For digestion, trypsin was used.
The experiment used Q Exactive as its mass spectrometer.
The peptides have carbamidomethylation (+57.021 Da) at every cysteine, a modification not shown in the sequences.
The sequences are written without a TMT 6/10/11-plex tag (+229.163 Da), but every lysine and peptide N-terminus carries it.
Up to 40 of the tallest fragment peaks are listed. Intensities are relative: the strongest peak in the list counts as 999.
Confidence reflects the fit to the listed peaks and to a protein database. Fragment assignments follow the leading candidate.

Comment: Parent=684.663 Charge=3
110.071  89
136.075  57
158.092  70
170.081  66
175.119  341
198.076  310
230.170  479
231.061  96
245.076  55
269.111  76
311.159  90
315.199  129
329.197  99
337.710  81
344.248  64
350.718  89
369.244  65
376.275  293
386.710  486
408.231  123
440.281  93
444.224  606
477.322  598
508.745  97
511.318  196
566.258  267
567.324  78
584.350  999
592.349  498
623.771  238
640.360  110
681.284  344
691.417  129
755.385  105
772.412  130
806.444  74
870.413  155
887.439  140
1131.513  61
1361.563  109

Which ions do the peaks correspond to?
* 376.275 = y1+
* 477.322 = y2+
* 592.349 = y3+
* 691.417 = y4+
* 806.444 = y5+
* 329.197 = b4++
* 772.412 = b5+
* 386.710 = b5++
* 887.439 = b6+
* 444.224 = b6++
* 508.745 = b7++
* 1131.513 = b8+
* 566.258 = b8++
* 623.771 = b9++
* 1361.563 = b10+
* 681.284 = b10++
* 440.281 = b2-NH3+
* 511.318 = b3-NH3+
* 640.360 = b4-NH3+
* 755.385 = b5-NH3+
* 870.413 = b6-NH3+
* 231.061 = int. DD
* 245.076 = int. ED
* 230.170 = whole tag

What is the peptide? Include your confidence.
RAAEDDEDDDVDTK, 99%

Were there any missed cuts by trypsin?
Cleavage did not occur after R1; the total is 1.

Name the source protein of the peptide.
Prothymosin alpha (PTMA, P06454), residues 90 to 103.